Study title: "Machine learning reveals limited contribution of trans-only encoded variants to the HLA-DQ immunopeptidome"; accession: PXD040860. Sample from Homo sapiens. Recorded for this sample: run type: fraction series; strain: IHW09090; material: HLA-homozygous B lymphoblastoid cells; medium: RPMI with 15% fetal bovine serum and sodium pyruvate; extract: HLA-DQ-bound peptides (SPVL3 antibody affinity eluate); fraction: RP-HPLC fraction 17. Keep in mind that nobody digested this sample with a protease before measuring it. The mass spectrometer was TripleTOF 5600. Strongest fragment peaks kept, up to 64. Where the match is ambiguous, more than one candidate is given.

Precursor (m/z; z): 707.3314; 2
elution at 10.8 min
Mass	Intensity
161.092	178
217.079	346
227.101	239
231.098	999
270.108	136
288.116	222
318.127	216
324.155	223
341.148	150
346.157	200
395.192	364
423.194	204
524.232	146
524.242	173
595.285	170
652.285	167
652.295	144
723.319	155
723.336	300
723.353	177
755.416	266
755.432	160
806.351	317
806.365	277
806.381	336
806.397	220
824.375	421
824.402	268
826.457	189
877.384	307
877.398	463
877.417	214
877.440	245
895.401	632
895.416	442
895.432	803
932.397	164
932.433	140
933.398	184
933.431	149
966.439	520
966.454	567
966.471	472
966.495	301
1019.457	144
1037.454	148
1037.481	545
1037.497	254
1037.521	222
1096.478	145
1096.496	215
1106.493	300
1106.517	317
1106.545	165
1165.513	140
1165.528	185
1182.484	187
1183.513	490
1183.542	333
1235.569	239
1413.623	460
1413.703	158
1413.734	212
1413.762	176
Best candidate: PPEAEGATAAASEAAA, probability 80%; or APPEAEGATAAASEAA, probability 10%
The fragments do not clearly separate these candidates.
Fragment annotation (first sequence):
- y2, 161.092
- y12, 1019.457
- b3, 324.155
- b4, 395.192
- b5, 524.232
- b7, 652.295
- b9, 824.375
- b10, 895.416
- b11, 966.454
- b9-H2O, 806.365
- b10-H2O, 877.398
- b14-H2O, 1235.569
- internal-ASE-H2O, 270.108
- internal-ASE, 288.116